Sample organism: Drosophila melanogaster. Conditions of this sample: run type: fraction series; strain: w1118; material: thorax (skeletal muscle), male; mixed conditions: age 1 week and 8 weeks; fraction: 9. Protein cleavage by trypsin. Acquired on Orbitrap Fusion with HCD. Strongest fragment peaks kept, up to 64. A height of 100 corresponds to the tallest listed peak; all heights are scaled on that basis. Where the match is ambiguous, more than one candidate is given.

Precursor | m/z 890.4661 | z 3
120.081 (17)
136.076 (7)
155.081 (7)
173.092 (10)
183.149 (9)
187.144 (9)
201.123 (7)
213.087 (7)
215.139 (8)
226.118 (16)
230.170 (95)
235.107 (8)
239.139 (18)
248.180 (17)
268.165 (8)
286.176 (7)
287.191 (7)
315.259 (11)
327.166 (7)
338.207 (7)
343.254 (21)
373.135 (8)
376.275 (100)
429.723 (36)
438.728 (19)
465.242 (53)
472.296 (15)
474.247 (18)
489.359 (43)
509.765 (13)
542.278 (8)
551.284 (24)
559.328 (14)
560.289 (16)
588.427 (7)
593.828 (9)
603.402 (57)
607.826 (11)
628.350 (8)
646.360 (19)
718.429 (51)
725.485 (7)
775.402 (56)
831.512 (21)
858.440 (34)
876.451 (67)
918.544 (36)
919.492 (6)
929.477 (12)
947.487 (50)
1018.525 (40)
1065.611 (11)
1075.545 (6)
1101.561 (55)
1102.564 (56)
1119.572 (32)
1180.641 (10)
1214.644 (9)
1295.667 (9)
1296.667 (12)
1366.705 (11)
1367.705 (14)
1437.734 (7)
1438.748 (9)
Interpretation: (tmt)-IESSETAATIAADDFSLDNLK(tmt)
Estimated probability: 99%
Other contenders: nothing close
Modifications: a TMT 6/10/11-plex tag on the N-terminus and a TMT 6/10/11-plex tag on K21
Formula: C110[13C]8H191N25[15N]2O42
Calculated monoisotopic mass: 2668.3849 Da
Precursor mass error: -3.2 ppm
Matched intensity: 77%
Bond coverage: 20 of 20
From protein: Transcription factor (stwl, Q24156)
Location: 1001-1021
Taxon: Drosophila melanogaster
Neutral mass: 2668.376 Da
Order taken from the database: none
Identified fragments: y1 at 376.28 | whole tag at 230.17 | b6 at 876.45 | y3 at 603.40 | b5 at 775.40 | b9-H2O M+1 at 1102.56 | b9-H2O at 1101.56 | y4 at 718.43 | b7 at 947.49 | y2 at 489.36 | b8 at 1018.53 | y6 at 918.54 | b6-H2O at 858.44 | b9 at 1119.57 | b1 at 343.25 | y5 at 831.51 | b4 at 646.36 | Imm-F at 120.08 | b2 at 472.30 | y10 M+1 at 1367.71 | b3 at 559.33 | b7-H2O at 929.48 | y9 M+1 at 1296.67 | y10 at 1366.71 | y7 at 1065.61 | a1 at 315.26 | internal TA at 173.09 | y8 at 1180.64 | internal TI-CO at 187.14 | y11 M+1 at 1438.75 | y9 at 1295.67 | b10-H2O at 1214.64 | internal TI at 215.14 | b4-H2O at 628.35 | internal ATI-H2O at 268.17 | internal AADD at 373.14 | internal FS at 235.11 | internal ATI at 286.18 | y11 at 1437.73 | internal TA-H2O at 155.08 | internal SL at 201.12 | a7 at 919.49